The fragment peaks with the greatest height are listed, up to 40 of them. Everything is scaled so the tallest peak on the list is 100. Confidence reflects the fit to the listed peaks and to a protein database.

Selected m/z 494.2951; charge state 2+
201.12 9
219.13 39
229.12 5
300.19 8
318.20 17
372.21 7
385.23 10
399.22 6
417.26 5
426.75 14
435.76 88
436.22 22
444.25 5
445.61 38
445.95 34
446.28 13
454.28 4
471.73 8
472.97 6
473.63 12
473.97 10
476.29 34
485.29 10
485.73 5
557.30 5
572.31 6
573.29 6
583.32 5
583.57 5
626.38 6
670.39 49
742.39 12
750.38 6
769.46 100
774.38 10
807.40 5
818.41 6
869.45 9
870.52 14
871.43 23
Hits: {"GLELTRVTV": "low", "IASWLVVTV": "very low"}
More than one sequence is compatible with the scan.
Precursor neutral mass: 986.576 Da
Explained peaks, taking the likeliest candidate: 201.12 -> y2-18, 219.13 -> y2, 300.19 -> y3-18, 318.20 -> y3, 385.23 -> b7(2+), 426.75 -> b8-18(2+), 435.76 -> b8(2+), 485.29 -> precursor-18(2+), 670.39 -> b6, 769.46 -> b7

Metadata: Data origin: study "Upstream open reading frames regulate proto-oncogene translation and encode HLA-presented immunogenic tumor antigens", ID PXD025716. Source species: Homo sapiens. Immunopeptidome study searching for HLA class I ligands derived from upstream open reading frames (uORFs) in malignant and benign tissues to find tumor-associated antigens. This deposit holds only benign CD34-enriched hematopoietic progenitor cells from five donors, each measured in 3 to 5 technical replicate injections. Protease treatment was omitted before the peptides were measured. MS2 fragmentation method: CID.